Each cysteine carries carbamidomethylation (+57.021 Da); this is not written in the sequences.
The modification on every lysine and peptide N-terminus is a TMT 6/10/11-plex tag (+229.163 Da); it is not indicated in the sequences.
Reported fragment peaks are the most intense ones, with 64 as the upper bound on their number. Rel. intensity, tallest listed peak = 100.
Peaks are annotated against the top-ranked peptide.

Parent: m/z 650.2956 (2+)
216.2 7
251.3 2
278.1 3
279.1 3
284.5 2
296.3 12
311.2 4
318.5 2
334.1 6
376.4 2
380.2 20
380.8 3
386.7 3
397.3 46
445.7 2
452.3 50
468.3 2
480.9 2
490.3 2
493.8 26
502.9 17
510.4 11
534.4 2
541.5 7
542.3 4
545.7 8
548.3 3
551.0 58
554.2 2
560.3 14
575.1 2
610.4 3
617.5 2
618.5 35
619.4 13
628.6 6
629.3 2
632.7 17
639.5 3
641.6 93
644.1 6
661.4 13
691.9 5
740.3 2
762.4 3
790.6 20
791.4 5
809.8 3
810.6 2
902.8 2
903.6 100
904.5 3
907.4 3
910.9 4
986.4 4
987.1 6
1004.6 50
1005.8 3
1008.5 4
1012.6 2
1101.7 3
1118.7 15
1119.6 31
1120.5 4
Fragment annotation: [(296.3, "y(2) +NY"), (397.3, "y(3) +T"), (510.4, "y(4) +I"), (639.5, "y(5) +E"), (661.4, "b(5)"), (790.6, "b(6) +E"), (903.6, "b(7) +I"), (1004.6, "b(8) +T"), (1118.7, "b(9) +N"), (279.1, "y(2)-NH3"), (1101.7, "b(9)-NH3"), (641.6, "precursor-H2O++"), (791.4, "b(6) isotope"), (904.5, "b(7) isotope")]
Best candidate: DDGGSEITNY [almost certain, 99%]
Modified residues: only the fixed ones
Formula: C51[13C]4H83N12[15N]O23
Calculated monoisotopic mass: 1298.5829 Da
Precursor error: -4.8 ppm
Share of listed intensity explained: 47%
Backbone bonds with an ion: 5 of 9
Organism: Mus musculus
Precursor neutral mass: 1298.577 Da
Termini: one end was not made by the enzyme

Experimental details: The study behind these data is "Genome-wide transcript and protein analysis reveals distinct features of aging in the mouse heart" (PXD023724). The specimen is from Mus musculus. Recorded for this sample: strain: Diversity Outbred; material: heart; mixed in run: 10 mice of ages 6, 12 and 18 months, both sexes. Proteolytic enzyme: trypsin. Instrument and fragmentation method: Orbitrap Fusion, CID. Fragments were measured at unit resolution, so match them within 0.5 m/z.